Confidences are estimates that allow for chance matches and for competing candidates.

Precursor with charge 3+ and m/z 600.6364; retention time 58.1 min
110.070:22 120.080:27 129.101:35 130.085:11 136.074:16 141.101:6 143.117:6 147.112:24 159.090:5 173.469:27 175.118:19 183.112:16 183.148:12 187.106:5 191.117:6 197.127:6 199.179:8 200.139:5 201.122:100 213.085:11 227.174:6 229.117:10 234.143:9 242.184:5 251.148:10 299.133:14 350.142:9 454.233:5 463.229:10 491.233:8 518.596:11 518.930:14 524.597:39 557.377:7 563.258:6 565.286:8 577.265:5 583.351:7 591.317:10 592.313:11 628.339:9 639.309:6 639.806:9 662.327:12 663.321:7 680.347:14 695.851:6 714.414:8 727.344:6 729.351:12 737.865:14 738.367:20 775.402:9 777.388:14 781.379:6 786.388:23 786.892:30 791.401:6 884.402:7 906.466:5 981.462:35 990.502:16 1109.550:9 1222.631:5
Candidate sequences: {"DLPN(deam)HLKPFEC(cam)TLSK": "98%"}
Mods: deamidation on N4 and carbamidomethylation on C11; Elemental formula: C80H126N20O25S; Calculated monoisotopic mass: 1798.8924 Da; Precursor error: -2.8 ppm; Explained intensity: 60%; Cleavages seen: 10 of 14; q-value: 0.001; Neutral mass: 1798.887 Da; Stretches of unproven order: D1-L2, F9-T12
Fragment ions:
110.070 22 immonium H
120.080 27 immonium F
129.101 35 y1-H2O
130.085 11 y1-NH3
136.074 16 ?
141.101 6 ?
143.117 6 ?
147.112 24 y1
159.090 5 ?
173.469 27 ?
175.118 19 ?
183.112 16 ?
183.148 12 ?
187.106 5 ?
191.117 6 ?
197.127 6 ?
199.179 8 ?
200.139 5 ?
201.122 100 a2
213.085 11 internal-PN(deam)
227.174 6 ?
229.117 10 b2
234.143 9 y2
242.184 5 internal-LK
251.148 10 internal-HL
299.133 14 ?
350.142 9 internal-PN(deam)H
454.233 5 ?
463.229 10 ?
491.233 8 y8++
518.596 11 ?
518.930 14 ?
524.597 39 y13+++
557.377 7 ?
563.258 6 ?
565.286 8 ?
577.265 5 ?
583.351 7 ?
591.317 10 internal-PN(deam)HLK
592.313 11 ?
628.339 9 ?
639.309 6 ?
639.806 9 ?
662.327 12 ?
663.321 7 ?
680.347 14 y11++
695.851 6 ?
714.414 8 ?
727.344 6 b12++
729.351 12 y12-NH3++
737.865 14 y12++
738.367 20 y12++ iso1
775.402 9 ?
777.388 14 y13-H2O++
781.379 6 ?
786.388 23 y13++
786.892 30 y13++ iso1
791.401 6 ?
884.402 7 y7
906.466 5 ?
981.462 35 y8
990.502 16 ?
1109.550 9 y9
1222.631 5 y10

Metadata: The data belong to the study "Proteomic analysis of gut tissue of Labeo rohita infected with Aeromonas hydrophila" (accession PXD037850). Origin (species): Labeo rohita. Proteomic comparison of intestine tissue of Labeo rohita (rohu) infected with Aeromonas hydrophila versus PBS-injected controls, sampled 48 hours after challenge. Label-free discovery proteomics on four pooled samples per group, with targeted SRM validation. Sample details: material: intestine tissue; treatment: vehicle (PBS injection); time: 48 hours post infection. Cleaved with trypsin. Spectra were recorded on Orbitrap Fusion using HCD fragmentation.